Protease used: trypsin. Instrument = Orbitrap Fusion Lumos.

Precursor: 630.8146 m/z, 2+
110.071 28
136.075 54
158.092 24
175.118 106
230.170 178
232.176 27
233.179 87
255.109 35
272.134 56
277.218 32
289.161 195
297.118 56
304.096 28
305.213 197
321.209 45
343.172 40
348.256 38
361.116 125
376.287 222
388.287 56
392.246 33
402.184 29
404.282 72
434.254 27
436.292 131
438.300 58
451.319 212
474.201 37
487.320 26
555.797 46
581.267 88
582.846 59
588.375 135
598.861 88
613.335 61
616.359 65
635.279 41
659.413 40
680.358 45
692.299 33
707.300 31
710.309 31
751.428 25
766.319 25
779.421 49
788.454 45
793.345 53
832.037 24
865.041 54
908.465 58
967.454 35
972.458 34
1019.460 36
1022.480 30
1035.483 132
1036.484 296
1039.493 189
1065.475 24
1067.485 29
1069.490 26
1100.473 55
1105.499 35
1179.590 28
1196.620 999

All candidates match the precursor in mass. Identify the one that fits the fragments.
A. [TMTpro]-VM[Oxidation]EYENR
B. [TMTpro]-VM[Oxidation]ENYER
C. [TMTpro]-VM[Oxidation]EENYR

[TMTpro]-VM[Oxidation]EYENR, choice A.

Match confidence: 0.98
Marked peaks: 136.075 (imm. Y), 158.092 (y1-NH3), 175.118 (y1), 272.134 (y2-NH3), 289.161 (y2), 305.213 (whole tag), 376.287 (a1), 404.282 (b1), 487.320 (b2-CH4SO), 581.267 (y4), 616.359 (b3-CH4SO), 680.358 (b3), 692.299 (y5-H2O), 710.309 (y5), 779.421 (b4-CH4SO), 793.345 (y6-CH4SO), 908.465 (b5-CH4SO), 972.458 (b5), 1069.490 (b6-NH3)